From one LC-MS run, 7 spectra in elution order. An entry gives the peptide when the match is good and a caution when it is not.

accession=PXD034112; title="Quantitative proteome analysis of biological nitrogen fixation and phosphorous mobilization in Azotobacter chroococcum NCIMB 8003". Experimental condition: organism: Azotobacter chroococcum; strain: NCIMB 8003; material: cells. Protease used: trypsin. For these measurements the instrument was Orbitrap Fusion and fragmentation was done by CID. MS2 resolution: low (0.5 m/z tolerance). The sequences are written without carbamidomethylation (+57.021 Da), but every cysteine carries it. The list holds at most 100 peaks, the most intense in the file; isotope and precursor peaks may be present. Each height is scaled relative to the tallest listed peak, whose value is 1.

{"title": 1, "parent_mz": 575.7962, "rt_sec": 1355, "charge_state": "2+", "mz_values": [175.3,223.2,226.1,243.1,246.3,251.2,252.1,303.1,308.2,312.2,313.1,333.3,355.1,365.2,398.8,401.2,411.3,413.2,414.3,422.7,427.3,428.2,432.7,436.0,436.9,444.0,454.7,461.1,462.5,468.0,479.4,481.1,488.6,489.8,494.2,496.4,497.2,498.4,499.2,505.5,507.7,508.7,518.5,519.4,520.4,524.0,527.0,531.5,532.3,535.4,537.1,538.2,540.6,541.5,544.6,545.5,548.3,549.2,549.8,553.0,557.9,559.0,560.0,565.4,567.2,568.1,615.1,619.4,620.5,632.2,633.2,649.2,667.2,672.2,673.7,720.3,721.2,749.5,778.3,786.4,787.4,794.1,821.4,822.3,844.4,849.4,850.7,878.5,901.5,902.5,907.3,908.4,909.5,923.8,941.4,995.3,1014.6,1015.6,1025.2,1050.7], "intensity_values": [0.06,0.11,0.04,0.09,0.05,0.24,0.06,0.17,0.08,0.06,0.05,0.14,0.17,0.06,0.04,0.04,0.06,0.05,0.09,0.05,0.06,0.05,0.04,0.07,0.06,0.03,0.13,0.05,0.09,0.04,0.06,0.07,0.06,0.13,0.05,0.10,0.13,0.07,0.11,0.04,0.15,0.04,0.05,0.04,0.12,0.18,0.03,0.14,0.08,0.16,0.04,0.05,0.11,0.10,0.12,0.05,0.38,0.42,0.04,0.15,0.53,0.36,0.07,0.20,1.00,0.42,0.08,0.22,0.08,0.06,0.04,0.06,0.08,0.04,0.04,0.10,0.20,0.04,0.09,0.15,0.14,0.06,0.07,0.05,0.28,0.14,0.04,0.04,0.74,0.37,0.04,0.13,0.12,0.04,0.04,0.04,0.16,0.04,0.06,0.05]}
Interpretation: ELSTTASQSAR
Conf.: confident
Ions assigned:
175.3  y1
243.1  b2
246.3  y2
312.2  b3-H2O
333.3  y3
413.2  b4-H2O
454.7  y9++
548.3  y5
567.2  precursor-H2O++
619.4  y6
620.5  y6 isotope
720.3  y7
821.4  y8
908.4  y9

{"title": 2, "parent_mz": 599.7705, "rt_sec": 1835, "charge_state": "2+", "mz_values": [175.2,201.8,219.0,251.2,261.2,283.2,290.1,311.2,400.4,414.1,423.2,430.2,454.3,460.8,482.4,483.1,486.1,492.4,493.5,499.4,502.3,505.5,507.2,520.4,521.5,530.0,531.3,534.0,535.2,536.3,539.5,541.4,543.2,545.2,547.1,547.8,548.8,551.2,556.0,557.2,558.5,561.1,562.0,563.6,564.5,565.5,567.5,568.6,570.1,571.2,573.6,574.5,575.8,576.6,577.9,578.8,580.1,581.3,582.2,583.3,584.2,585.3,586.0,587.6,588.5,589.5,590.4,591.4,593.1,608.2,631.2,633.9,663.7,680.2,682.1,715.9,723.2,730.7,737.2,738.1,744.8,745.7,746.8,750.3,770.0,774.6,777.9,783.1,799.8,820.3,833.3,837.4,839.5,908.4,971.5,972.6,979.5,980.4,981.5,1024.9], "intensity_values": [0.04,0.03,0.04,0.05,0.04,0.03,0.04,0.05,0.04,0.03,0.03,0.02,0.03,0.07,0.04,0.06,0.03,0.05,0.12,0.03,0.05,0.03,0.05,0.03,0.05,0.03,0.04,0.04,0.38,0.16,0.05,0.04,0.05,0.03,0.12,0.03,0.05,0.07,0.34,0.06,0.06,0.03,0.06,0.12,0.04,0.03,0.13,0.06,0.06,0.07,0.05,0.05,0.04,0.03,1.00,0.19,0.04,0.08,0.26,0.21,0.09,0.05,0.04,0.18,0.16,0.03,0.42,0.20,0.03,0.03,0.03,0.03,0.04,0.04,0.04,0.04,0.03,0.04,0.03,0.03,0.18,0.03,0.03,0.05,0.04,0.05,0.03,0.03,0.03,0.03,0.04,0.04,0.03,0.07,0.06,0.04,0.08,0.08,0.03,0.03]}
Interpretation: unassigned

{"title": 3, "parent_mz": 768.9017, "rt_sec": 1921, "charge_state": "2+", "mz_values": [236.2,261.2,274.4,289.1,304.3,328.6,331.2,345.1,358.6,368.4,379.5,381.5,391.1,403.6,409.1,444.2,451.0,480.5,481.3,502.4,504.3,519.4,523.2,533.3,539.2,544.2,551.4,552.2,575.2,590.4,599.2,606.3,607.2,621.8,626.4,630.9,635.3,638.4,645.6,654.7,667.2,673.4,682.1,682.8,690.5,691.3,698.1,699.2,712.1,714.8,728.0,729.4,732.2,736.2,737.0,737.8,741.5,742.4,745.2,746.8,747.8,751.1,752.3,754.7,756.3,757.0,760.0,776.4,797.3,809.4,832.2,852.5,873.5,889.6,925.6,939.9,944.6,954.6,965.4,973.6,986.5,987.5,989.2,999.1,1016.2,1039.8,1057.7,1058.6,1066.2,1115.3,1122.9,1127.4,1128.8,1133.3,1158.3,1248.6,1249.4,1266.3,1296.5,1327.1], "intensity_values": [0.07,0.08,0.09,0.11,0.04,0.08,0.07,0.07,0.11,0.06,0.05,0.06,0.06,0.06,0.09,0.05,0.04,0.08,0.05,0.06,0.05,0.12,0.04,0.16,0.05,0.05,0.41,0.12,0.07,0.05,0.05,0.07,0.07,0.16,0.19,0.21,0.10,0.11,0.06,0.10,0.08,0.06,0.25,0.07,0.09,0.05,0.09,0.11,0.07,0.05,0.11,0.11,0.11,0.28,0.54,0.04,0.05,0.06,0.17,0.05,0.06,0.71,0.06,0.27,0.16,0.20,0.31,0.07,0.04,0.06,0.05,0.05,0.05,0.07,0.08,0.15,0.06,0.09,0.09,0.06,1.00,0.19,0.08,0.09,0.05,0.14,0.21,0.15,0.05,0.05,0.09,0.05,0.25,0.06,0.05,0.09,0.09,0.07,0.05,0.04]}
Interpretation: SSPHAAPLVSSVDNR
Conf.: fairly confident
Ions assigned:
289.1  y2
409.1  b4
480.5  b5
533.3  b6-H2O
551.4  b6
552.2  b6 isotope
590.4  y5
682.1  y13++ or b14++
760.0  precursor-H2O++
776.4  y7
889.6  y8
986.5  y9
987.5  y9 isotope
1057.7  y10
1058.6  y10 isotope
1128.8  y11
1248.6  b13
1249.4  b13 isotope

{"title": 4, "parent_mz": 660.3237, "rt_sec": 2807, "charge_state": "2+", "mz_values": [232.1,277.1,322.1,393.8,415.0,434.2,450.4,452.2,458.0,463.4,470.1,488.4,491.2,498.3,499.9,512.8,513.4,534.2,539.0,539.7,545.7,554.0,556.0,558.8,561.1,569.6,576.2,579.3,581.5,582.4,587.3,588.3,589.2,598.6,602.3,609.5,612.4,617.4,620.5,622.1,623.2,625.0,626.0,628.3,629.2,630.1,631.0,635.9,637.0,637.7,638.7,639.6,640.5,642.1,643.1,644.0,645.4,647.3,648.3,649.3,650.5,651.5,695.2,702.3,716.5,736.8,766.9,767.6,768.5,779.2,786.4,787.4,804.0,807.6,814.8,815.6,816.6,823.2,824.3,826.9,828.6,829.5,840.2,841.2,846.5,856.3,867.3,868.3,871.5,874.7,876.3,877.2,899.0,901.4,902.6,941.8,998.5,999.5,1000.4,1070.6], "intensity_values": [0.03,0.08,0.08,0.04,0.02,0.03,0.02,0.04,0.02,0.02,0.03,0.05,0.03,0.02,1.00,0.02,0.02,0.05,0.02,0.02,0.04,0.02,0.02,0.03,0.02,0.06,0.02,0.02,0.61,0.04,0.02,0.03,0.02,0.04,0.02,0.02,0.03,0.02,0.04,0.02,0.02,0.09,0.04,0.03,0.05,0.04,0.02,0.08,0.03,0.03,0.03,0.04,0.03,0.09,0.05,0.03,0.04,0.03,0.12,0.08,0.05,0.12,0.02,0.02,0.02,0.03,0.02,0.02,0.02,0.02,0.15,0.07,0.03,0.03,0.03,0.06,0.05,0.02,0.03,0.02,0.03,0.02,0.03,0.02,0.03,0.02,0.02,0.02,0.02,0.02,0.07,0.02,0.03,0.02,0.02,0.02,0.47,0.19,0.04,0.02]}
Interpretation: SAYPDPSQLEGR
Conf.: fairly confident
Ions assigned:
232.1  y2
322.1  b3
499.9  y9++
534.2  b5
581.5  y10++
651.5  precursor-H2O++
768.5  y7-H2O
786.4  y7
787.4  y7 isotope
846.5  b8
901.4  y8
998.5  y9
999.5  y9 isotope

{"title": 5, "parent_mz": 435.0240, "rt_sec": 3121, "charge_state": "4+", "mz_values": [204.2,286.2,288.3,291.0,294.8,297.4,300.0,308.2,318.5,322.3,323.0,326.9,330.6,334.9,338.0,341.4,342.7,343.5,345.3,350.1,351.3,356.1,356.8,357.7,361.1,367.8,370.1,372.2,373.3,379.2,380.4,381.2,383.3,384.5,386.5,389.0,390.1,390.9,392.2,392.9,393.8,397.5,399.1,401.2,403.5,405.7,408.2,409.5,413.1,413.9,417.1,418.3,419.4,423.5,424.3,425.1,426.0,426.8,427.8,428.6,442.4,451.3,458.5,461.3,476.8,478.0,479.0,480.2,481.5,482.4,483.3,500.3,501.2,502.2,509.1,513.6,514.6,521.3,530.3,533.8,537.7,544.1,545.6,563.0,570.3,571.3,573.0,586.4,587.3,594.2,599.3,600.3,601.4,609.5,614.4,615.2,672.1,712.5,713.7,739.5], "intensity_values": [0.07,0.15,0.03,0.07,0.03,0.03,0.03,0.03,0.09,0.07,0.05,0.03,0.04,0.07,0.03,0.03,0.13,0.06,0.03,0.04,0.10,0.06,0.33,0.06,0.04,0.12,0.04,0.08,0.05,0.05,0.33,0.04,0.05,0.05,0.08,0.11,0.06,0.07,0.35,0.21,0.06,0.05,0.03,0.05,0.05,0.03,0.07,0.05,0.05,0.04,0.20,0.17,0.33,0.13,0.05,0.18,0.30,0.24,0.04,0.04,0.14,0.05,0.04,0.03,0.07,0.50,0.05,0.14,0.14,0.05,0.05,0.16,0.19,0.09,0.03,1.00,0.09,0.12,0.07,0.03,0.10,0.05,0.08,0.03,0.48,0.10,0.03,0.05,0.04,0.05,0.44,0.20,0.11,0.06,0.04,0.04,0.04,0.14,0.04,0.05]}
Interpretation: RIETVLAAIRPTLQR
Conf.: fairly confident
Ions assigned:
286.2  y2-NH3
342.7  y9+++
356.8  b6++
380.4  y10+++
392.2  b7++
442.4  y7++
478.0  y8++
500.3  b4
513.6  y9++
570.3  y10++
599.3  b5
600.3  b5 isotope
614.4  y5
712.5  b6

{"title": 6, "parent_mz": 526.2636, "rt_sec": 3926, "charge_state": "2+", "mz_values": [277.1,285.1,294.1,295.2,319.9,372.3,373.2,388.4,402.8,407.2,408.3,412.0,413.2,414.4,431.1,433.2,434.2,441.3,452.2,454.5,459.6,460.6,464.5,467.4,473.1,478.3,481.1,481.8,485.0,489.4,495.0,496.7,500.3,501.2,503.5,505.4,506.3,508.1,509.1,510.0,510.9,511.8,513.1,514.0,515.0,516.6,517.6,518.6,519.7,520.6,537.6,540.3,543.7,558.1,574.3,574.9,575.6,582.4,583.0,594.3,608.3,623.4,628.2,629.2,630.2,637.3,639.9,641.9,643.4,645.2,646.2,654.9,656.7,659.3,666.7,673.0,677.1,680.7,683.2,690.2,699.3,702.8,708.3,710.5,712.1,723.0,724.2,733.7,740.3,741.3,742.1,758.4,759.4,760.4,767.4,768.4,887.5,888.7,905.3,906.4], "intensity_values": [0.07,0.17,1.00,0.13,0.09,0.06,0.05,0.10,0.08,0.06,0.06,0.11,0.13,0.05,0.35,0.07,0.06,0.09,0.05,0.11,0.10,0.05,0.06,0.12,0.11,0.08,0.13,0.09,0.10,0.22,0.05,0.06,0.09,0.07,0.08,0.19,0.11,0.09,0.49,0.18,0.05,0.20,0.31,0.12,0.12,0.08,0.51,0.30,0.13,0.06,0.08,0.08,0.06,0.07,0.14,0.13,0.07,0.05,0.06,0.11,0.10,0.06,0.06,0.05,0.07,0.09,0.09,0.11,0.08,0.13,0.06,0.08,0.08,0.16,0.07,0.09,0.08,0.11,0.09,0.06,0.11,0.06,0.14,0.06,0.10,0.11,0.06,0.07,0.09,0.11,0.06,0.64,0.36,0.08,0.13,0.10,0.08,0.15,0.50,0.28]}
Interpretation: NGLSSDALFQ
Conf.: fairly confident
Ions assigned:
277.1  y2-NH3
285.1  b3
294.1  y2
372.3  b4
407.2  y3
478.3  y4
517.6  precursor-H2O++
574.3  b6
628.2  b7-NH3
645.2  b7
646.2  b7 isotope
740.3  b8-H2O
741.3  b8-NH3
742.1  b8-NH3 isotope
758.4  b8
759.4  b8 isotope
767.4  y7
887.5  b9-H2O
905.3  b9
906.4  b9 isotope

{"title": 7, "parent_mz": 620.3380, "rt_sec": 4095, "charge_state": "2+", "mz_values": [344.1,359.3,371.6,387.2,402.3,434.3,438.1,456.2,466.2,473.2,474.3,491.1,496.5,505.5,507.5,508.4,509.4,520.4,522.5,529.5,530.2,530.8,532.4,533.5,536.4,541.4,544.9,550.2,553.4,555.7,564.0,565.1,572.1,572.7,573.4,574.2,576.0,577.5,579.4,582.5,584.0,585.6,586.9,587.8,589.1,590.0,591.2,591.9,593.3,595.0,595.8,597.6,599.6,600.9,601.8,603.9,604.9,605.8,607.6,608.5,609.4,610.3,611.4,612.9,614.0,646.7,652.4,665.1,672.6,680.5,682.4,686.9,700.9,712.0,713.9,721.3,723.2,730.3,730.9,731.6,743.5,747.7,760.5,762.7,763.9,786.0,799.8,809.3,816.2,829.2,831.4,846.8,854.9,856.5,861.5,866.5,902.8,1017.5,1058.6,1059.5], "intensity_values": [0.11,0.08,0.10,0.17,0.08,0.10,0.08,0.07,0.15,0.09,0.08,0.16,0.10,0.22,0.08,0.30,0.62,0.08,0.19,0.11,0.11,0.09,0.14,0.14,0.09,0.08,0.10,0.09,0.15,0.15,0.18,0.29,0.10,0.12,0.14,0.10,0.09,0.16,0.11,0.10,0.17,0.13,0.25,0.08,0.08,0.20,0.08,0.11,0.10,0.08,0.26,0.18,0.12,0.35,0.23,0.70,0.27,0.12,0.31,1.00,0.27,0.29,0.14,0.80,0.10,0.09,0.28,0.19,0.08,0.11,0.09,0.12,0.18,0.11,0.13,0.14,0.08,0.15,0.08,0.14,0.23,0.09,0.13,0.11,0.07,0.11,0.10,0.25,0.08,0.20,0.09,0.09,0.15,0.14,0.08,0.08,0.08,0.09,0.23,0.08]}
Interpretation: unidentified